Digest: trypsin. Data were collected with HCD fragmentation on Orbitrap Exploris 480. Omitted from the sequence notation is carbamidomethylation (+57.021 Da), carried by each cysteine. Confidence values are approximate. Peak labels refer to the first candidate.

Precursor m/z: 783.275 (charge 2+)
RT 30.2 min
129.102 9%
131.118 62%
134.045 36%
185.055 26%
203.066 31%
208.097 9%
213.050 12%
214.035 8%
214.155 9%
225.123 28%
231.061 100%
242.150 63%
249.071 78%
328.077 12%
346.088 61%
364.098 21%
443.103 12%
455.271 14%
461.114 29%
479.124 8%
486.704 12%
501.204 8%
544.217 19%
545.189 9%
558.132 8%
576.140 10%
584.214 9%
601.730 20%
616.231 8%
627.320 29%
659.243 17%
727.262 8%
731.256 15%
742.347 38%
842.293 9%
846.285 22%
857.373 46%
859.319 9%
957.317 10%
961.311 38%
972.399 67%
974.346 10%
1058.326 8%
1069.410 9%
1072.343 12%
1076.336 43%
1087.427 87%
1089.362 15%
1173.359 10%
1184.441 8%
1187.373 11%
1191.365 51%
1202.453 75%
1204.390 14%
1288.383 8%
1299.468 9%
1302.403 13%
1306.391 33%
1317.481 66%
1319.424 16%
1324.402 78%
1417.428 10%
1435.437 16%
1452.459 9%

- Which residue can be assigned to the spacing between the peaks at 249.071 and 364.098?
  Measured gap 115.027 versus residue mass 115.027: a match to aspartate (D).

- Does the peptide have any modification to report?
  Negative.

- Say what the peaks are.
  134.045 -> y1 | 249.071 -> y2 | 364.098 -> y3 | 479.124 -> y4 | 1324.402 -> y12 | 1452.459 -> y13 | 242.150 -> b2 | 455.271 -> b4 | 627.320 -> b6 | 742.347 -> b7 | 857.373 -> b8 | 972.399 -> b9 | 486.704 -> b9^2+ | 1087.427 -> b10 | 544.217 -> b10^2+ | 1202.453 -> b11 | 601.730 -> b11^2+ | 1317.481 -> b12 | 659.243 -> b12^2+ | 231.061 -> y2-18 | 346.088 -> y3-18 | 461.114 -> y4-18 | 576.140 -> y5-18 | 1306.391 -> y12-18 | 1435.437 -> y13-17 | 225.123 -> b2-17 | 1069.410 -> b10-18 | 1184.441 -> b11-18 | 1299.468 -> b12-18 | 214.155 -> a2

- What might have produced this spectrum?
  {"IQGRGDDDDDDDDD": 0.99}

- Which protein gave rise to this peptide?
  2S seed storage albumin protein (P19594, Glycine max), residues 51 to 64; number of other genes with the same peptide: 1.

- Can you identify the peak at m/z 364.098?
  m/z 364.098 is y3: the last 3 residues (DDD), charge 1+.

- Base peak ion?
  The ion observed at m/z 231.061 is y2-18. It represents the last 2 residues (DD), charge 1+ after loss of water.